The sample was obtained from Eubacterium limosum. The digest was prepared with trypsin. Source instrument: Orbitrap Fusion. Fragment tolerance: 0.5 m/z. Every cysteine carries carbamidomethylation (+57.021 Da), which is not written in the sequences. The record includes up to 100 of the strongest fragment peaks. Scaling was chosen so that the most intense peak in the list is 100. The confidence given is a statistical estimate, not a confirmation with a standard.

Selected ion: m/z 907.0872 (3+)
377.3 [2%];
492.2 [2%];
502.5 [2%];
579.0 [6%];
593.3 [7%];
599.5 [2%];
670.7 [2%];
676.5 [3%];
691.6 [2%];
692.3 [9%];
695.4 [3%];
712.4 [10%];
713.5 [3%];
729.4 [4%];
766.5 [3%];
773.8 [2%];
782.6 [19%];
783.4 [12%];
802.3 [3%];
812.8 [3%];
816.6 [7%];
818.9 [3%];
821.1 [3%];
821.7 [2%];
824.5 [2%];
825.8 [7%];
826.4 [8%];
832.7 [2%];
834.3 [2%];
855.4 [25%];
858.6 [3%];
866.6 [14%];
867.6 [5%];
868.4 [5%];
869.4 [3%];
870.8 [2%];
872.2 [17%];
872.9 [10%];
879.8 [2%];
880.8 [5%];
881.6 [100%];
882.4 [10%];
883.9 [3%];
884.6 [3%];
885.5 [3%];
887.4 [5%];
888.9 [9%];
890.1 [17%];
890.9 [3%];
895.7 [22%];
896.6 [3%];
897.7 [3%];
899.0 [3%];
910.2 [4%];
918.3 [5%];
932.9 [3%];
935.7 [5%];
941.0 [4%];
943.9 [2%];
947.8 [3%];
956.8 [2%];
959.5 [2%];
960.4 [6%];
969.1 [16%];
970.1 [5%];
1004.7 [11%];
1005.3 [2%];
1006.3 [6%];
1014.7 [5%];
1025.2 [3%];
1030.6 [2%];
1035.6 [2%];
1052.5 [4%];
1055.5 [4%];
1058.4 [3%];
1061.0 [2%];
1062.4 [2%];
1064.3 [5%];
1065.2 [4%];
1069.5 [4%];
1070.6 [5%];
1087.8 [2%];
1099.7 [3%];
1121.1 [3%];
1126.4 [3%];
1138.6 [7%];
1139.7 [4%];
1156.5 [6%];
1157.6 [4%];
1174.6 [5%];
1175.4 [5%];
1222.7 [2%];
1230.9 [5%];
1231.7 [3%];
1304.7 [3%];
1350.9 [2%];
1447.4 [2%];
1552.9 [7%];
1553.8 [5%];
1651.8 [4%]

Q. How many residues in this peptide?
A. 24 residues long.

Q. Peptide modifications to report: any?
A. Negative.

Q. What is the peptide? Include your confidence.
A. QLPEMLATGQSPYEGDFYVTDTEK, probability 99%

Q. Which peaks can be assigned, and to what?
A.
y(3)	377.3
y(4)	492.2
y(5)	593.3
y(6)	692.3
y(7)	855.4
y(10)	1174.6
y(13)²⁺	782.6
y(14)²⁺	825.8
y(15)²⁺	890.1
y(17)²⁺	969.1
y(18)²⁺	1004.7
b(6)	712.4
b(10)	1069.5
b(17)²⁺	932.9
b(8)-H2O	866.6
b(11)-H2O	1138.6
b(6) iso1	713.5
b(8)-H2O iso1	867.6
b(11)-H2O iso1	1139.7

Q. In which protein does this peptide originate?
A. Aryl-sulfate sulfotransferase (B2M23_02440, A0AAC9QRS9), residues 131 to 154; the same sequence is also encoded elsewhere (other genes: 1).

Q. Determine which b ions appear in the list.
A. b6, b10 and b17.

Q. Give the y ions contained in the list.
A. y3, y4, y5, y6, y7, y10, y13, y14, y15, y17 and y18.

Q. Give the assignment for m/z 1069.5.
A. What appears at m/z 1069.5 is b(10), namely the first 10 residues (QLPEMLATGQ), charge 1+.